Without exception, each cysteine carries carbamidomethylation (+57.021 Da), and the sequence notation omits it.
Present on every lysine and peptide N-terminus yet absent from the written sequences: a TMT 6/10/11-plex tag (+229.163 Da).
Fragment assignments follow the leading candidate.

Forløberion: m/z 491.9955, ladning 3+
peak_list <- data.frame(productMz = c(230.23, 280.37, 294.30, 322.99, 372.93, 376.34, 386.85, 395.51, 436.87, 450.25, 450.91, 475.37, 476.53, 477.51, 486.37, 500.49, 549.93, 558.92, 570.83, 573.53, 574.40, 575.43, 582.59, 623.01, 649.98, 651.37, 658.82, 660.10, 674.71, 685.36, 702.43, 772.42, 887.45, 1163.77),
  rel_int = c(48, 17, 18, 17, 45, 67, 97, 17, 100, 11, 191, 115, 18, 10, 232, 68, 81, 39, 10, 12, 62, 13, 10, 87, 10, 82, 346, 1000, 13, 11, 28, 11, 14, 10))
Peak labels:
376.34: y1
475.37: y2
574.40: y3
702.43: y4
386.85: b3++
450.91: b4++
500.49: b5++
549.93: b6++
486.37: precursor-H2O+++
476.53: y2 13C
575.43: y3 13C
Top candidate: KGQQVVK 99%
Mods: only the fixed ones
Theoretical neutral mass: 1472.9647 Da
Precursor error: -0.0 ppm
Backbone bonds with an ion: 4 of 6
Precursor neutral mass: 1472.965 Da

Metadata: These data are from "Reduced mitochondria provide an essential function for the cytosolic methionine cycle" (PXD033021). The material is from Paratrimastix pyriformis. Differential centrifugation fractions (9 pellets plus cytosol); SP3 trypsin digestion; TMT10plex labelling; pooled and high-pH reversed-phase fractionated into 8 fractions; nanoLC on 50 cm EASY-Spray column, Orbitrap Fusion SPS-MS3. Conditions of this sample: material: cells; tmt channels: differential centrifugation subcellular fractions (LOPIT). Digestion was done with trypsin. Instrument and fragmentation method: Orbitrap Fusion, CID. MS2 resolution: low (0.5 m/z tolerance).